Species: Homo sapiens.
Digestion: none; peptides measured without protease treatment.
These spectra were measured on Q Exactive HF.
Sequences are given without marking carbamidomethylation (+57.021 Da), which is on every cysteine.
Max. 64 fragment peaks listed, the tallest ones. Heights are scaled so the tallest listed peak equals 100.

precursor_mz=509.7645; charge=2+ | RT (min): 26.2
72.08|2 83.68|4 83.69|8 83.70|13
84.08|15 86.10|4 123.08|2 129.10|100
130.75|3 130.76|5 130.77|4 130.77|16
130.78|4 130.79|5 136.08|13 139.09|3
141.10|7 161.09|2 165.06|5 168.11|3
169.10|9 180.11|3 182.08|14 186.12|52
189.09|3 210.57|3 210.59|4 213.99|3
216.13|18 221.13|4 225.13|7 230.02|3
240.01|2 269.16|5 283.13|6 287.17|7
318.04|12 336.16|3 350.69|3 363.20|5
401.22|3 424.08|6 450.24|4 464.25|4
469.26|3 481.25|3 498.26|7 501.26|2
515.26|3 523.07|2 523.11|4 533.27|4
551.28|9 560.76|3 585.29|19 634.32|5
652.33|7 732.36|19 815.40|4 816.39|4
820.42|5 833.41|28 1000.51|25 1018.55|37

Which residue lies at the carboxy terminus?
Tyrosine, symbol Y.

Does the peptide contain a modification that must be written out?
No, none.

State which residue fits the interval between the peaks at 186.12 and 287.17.
Gap 101.05: threonine (T), residue mass 101.05.

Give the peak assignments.
y1 +Y at 182.08 | y2 +T at 283.13 | y4 +KS at 498.26 | y5 +S at 585.29 | y6 +F at 732.36 | y7 +T at 833.41 | y8^2+ +K at 481.25 | b2 +GK at 186.12 | b3 +T at 287.17 | y7-H2O at 815.40 | b2-H2O at 168.11 | b2-NH3 at 169.10 | b3-H2O at 269.16 | b8-NH3 at 820.42 | TFS internal at 336.16 | FSK internal at 363.20 | FSKS internal at 450.24 | KTFS internal at 464.25 | K-NH3 immonium at 84.08 | Y immonium at 136.08

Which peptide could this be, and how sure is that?
#1 GKTFSKSTY, 0.99